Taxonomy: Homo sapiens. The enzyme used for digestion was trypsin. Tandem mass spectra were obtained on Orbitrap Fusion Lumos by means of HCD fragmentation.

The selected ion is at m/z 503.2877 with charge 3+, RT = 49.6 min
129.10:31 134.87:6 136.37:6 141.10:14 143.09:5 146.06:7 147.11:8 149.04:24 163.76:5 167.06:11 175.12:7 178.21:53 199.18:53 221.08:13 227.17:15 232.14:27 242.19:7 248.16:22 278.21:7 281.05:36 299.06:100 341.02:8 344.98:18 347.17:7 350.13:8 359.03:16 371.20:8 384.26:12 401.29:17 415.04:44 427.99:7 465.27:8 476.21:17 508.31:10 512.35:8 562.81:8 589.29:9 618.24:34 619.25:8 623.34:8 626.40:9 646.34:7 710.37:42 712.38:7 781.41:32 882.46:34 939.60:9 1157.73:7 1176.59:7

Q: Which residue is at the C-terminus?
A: Lysine, symbol K.

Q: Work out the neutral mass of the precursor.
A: First m/z − 1.00728, then × 3: 1506.841 Da.

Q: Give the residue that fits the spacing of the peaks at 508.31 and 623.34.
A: Spacing 115.03 -> aspartate (D), residue mass 115.03.

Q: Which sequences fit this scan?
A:
- KAALK(gg)TASDFITK: high

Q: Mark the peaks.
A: 129.10 -> y1-H2O | 147.11 -> y1 | 248.16 -> y2 | 347.17 -> y6-NH3++ | 350.13 -> internal SDF | 384.26 -> b4 | 508.31 -> y4 | 562.81 -> y9++ | 623.34 -> y5 | 626.40 -> b5 | 646.34 -> y11-NH3++ | 710.37 -> y6 | 781.41 -> y7 | 882.46 -> y8